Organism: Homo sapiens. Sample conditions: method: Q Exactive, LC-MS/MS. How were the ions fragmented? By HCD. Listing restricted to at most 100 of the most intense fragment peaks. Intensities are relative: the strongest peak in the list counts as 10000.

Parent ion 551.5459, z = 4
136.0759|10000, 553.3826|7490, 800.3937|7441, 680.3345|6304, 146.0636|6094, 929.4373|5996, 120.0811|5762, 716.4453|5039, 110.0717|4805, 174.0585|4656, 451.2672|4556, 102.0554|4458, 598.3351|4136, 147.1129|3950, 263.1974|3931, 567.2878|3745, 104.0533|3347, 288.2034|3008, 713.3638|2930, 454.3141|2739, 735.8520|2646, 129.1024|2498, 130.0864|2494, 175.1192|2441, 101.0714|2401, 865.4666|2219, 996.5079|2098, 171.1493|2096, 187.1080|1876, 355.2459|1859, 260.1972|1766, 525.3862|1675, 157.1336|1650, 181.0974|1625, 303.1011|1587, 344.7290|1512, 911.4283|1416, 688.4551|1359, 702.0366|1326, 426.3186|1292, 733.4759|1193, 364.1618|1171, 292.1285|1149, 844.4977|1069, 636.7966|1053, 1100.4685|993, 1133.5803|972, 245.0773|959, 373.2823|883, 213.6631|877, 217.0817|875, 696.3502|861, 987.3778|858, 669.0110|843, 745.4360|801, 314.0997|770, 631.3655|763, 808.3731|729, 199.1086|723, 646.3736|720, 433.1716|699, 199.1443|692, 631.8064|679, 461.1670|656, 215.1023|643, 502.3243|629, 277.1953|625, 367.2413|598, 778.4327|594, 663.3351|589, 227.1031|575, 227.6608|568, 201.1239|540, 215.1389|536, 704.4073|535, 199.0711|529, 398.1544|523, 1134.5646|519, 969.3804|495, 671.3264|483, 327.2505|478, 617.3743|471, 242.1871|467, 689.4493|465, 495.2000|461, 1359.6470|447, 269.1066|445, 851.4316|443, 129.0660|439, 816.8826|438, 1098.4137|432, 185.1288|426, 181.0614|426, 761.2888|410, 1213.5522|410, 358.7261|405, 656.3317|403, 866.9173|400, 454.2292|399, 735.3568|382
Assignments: 147.1129 is y1 +K; 260.1972 is y2 +L; 373.2823 is y3 +L; 502.3243 is y4 +E; 631.3655 is y5 +E; 778.4327 is y6 +F; 865.4666 is y7 +S; 996.5079 is y8 +M; 567.2878 is y9++ +H; 631.8064 is y10++ +E; 680.3345 is y11++ +P; 669.0110 is y16+++; 702.0366 is y17+++ +V; 199.1443 is b2 +VV; 355.2459 is b3 +R; 454.3141 is b4 +V; 227.6608 is b4++; 553.3826 is b5 +V; 277.1953 is b5++; 716.4453 is b6 +Y; 358.7261 is b6++; 844.4977 is b7 +Q; 713.3638 is b12++; 851.4316 is b14++ +FE; 129.1024 is y1-H2O; 130.0864 is y1-NH3; 242.1871 is y2-H2O; 671.3264 is y11-H2O++; 735.3568 is y12-H2O++; 735.8520 is y12-NH3++; 866.9173 is y14-NH3++; 171.1493 is a2; 327.2505 is a3; 426.3186 is a4; 525.3862 is a5; 688.4551 is a6; 199.1086 is internal PE-CO; 227.1031 is internal PE; 269.1066 is internal HM; 292.1285 is internal YQ; 364.1618 is internal PEH; 495.2000 is internal PEHM; 101.0714 is immonium Q; 102.0554 is immonium E; 104.0533 is immonium M; 110.0717 is immonium H; 120.0811 is immonium F; 136.0759 is immonium Y
First choice: VVRVVYQPEHMSFEELLK, 0.99
PTMs: none | Backbone bonds with an ion: 17 of 17 | Protein: Mitochondrial peptide methionine sulfoxide reductase (MSRA, Q9UJ68) | Residues: 118-135 | Organism: Homo sapiens | Neutral mass: 2202.154 Da | Order not shown by the fragments: none